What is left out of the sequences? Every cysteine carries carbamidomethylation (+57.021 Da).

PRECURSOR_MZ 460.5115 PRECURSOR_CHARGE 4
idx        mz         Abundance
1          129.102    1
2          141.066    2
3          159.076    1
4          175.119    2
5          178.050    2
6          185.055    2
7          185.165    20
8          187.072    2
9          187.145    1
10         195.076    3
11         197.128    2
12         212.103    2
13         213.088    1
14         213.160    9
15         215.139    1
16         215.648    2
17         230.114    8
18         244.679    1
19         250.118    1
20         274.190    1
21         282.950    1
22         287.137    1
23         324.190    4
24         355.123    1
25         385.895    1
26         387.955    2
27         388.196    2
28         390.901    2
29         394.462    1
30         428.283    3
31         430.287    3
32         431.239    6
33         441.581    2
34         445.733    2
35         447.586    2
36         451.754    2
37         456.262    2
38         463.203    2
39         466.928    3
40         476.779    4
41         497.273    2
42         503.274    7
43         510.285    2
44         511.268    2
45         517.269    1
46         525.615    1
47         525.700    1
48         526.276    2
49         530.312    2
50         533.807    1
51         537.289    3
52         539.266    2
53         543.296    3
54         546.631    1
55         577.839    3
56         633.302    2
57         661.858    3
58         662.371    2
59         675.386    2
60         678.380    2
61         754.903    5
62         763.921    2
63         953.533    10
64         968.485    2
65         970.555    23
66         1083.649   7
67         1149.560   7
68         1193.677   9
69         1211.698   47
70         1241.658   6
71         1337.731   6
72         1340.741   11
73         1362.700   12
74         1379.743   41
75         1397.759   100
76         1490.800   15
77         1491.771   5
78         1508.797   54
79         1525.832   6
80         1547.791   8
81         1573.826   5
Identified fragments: y1 +R (175.119) | y2 +V (274.190) | y3 +R (430.287) | y3++ (215.648) | y8 (970.555) | y8+++ (324.190) | y9 +I (1083.649) | y10++ +A (577.839) | y11 +G (1211.698) | y12 +E (1340.741) | y12+++ (447.586) | y13 +G (1397.759) | y14 +Q (1525.832) | b2 +VL (213.160) | b12 (1193.677) | y8-NH3 (953.533) | y8-H2O++ (476.779) | y9-NH3++ (533.807) | y12-NH3++ (662.371) | y13-H2O (1379.743) | y14-NH3 (1508.797) | y14-NH3++ (754.903) | a2 (185.165) | precursor-NH3++++ (456.262) | int. GE-CO (159.076) | int. GE (187.072) | int. LT-CO (187.145) | int. LT-H2O (197.128) | int. TQ-H2O (212.103) | int. LT (215.139) | int. TQ (230.114) | int. TQG (287.137)
Likeliest peptide: VLTQGEGAIPARTDRVR (almost certain)
PTMs: none; Molecular formula: C77H135N27O25; Calculated monoisotopic mass: 1838.0122 Da; Error: +2.5 ppm; Bonds covered: 12 of 16; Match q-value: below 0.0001; Order taken from the database: V1-L2, P10-R12, T13-D14

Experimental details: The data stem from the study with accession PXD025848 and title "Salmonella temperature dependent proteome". Species: Salmonella enterica subsp. enterica serovar Typhimurium str. 14028S. The proteins underwent trypsin digestion. Spectrometer: Q Exactive.